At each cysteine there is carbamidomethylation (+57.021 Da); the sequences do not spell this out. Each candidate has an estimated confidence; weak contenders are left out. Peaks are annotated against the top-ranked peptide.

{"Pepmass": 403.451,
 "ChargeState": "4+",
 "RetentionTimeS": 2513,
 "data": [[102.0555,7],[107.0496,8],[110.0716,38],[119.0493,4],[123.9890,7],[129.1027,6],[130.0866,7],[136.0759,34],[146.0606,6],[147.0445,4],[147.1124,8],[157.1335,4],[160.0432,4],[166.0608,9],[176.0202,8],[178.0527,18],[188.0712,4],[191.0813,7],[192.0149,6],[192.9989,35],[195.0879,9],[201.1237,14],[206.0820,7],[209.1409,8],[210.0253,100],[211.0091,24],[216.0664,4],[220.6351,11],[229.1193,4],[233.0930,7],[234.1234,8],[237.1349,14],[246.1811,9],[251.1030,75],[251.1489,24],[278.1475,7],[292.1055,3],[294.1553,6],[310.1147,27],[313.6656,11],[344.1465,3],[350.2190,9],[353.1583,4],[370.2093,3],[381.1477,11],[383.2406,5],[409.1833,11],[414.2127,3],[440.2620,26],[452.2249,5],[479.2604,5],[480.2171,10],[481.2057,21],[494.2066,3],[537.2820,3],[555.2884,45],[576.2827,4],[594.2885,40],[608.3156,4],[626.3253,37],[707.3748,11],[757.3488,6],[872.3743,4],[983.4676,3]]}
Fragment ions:
147.1124  y1 +K
246.1811  y2 +V
383.2406  y3 +H
440.2620  y4 +G
220.6351  y4²⁺
555.2884  y5 +D
278.1475  y5²⁺
626.3253  y6 +A
313.6656  y6²⁺
370.2093  y7²⁺ +L
983.4676  y9 +ED
757.3488  b6
872.3743  b7 +D
129.1027  y1-H2O
130.0866  y1-NH3
537.2820  y5-H2O
608.3156  y6-H2O
251.1030  a2
294.1553  int(GHV)
310.1147  int(DGH)
344.1465  int(VED)
350.2190  int(IHV)
409.1833  int(DGHV)
414.2127  int(YIH)
479.2604  int(IHVE)
481.2057  int(HVED)
102.0555  imm. E
110.0716  imm. H
136.0759  imm. Y
ID: DYIHVEDLADGHVK [confident, 99%]
Molecular formula: C71H107N19O24 | Calculated monoisotopic mass: 1609.7736 Da | Intensity explained: 50% | Cleavages seen: 9 of 13 | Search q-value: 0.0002 | Precursor neutral mass: 1609.775 Da | Residues the ladder does not order: D1-V5

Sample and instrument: The peptides come from proteins digested with trypsin. MS instrument: Q Exactive | fragmentation: HCD.